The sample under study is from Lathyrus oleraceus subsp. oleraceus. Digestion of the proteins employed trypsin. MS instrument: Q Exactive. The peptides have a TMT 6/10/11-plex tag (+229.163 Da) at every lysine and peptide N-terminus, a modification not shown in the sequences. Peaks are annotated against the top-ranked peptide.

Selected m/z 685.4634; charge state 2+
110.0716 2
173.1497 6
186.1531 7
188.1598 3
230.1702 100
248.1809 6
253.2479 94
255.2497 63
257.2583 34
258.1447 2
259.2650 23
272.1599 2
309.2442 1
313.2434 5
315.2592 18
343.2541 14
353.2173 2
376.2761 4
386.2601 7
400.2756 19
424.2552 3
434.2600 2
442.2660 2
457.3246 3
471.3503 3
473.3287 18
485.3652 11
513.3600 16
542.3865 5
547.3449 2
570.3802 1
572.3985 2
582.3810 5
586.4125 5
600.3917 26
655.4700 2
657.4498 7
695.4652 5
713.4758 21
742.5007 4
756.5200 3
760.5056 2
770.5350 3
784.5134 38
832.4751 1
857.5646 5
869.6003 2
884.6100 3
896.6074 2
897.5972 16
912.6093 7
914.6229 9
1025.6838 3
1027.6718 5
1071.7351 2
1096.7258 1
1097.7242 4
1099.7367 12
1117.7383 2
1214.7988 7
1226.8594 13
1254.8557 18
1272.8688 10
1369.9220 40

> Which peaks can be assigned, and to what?
473.3287 y2 +KP
586.4125 y3 +L
657.4498 y4 +A
770.5350 y5 +L
857.5646 y6 +S
1027.6718 y8 +GL
343.2541 b1 +I
400.2756 b2 +G
513.3600 b3 +L
600.3917 b4 +S
713.4758 b5 +L
784.5134 b6 +A
897.5972 b7 +L
1254.8557 b8 +K
582.3810 b4-H2O
695.4652 b5-H2O
315.2592 a1
485.3652 a3
572.3985 a4
756.5200 a6
869.6003 a7
1226.8594 a8
1369.9220 p
258.1447 int(GLS)
272.1599 int(SLA)
542.3865 int(ALK)
655.4700 int(LALK)
230.1702 whole tag

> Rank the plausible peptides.
IGLSLALKP
Assignment confidence: secure, 99%
Lower-ranked matches: none found

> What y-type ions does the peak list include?
y2, y3, y4, y5, y6 and y8.

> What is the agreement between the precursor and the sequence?
That is an error of +0.9 ppm, since the calculated m/z is 685.4628.

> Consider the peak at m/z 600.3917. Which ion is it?
mz=600.3917; ion=b4; description=the first 4 residues (IGLS), charge 1+

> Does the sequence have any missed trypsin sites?
Missed sites: 0.